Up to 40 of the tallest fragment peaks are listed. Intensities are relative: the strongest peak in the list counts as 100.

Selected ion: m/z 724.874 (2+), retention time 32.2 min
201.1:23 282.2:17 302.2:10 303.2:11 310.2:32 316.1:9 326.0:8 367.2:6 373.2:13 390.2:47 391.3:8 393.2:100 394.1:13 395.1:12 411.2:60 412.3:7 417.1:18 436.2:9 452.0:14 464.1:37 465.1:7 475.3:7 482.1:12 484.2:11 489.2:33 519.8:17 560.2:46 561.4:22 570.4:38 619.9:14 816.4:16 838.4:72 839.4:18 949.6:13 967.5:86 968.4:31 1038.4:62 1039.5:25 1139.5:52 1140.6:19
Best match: [Gln->pyro-Glu]-QVVTAEDYAVSKR 99%
Modified residues: cyclisation to pyroglutamate on the N-terminus
Theoretical neutral mass: 1447.7307 Da
Share of listed intensity explained: 82%
From protein: Phosphoglucomutase (pgcA, P18159)
Position in protein: 491-503
Neutral mass: 1447.733 Da
Peak identities: 282.2 a3, 303.2 y2, 310.2 b3, 373.2 y3-NH3, 390.2 y3, 391.3 y3 M+1, 393.2 b4-H2O, 411.2 b4, 412.3 b4 M+1, 475.3 y8-H2O^2, 482.1 b5, 484.2 y8^2, 489.2 y4, 519.8 y9^2, 560.2 y5, 561.4 y5 M+1, 570.4 y10^2, 619.9 y11^2, 838.4 y7, 839.4 y7 M+1, 967.5 y8, 968.4 y8 M+1, 1038.4 y9, 1039.5 y9 M+1, 1139.5 y10, 1140.6 y10 M+1

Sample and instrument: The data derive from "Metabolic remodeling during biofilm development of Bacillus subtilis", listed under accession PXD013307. Sampled organism(s): Bacillus subtilis subsp. subtilis NCIB 3610 = ATCC 6051 = DSM 10. Conditions of this sample: strain: NCIB 3610; material: pellicle biofilm cells; time: 32 h. Digestion: trypsin. Fragmentation by HCD. MS2 resolution: low (0.5 m/z tolerance).